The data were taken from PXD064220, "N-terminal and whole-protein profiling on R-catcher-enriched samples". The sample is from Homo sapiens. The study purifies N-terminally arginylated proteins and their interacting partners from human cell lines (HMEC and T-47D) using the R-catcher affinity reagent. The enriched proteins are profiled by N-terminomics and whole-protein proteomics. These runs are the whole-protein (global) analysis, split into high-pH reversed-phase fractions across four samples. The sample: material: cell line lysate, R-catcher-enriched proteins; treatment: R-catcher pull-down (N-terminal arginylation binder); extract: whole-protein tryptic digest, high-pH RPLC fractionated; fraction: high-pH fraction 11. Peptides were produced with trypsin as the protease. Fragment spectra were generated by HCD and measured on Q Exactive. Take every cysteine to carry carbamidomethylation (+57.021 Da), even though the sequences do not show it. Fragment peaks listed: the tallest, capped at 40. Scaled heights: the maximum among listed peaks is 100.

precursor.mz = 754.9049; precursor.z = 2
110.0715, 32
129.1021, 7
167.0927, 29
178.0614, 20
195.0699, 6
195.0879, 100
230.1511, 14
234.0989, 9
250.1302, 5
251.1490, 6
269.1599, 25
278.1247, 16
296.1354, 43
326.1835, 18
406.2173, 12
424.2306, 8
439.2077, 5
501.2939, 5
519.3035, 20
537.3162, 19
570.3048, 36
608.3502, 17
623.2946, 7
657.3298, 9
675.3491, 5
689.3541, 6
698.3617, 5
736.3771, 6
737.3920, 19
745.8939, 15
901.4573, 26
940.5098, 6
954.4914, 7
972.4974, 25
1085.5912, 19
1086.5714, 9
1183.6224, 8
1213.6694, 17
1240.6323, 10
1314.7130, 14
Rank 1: GHTKLAFPSPFGHL (99%)
Modifications: none
Chemical formula: C72H105N19O17
Precursor mass error: +1.1 ppm
Organism: Homo sapiens
Cleavage: one end was not made by the enzyme
Stretches of unproven order: G1-H2, F7-P8, P10-F11
Interpreted peaks:
269.1599  y2+
326.1835  y3+
570.3048  y5+
657.3298  y6+
901.4573  y8+
972.4974  y9+
1085.5912  y10+
1213.6694  y11+
1314.7130  y12+
195.0879  b2+
296.1354  b3+
424.2306  b4+
537.3162  b5+
608.3502  b6+
1183.6224  b11+
1240.6323  b12+
689.3541  b13++
251.1490  y2-H2O+
736.3771  y7-H2O+
954.4914  y9-H2O+
278.1247  b3-H2O+
406.2173  b4-H2O+
519.3035  b5-H2O+
167.0927  a2+
745.8939  parent-H2O++
230.1511  int. TK
439.2077  int. PFGH
623.2946  int. PSPFGH
110.0715  Imm-H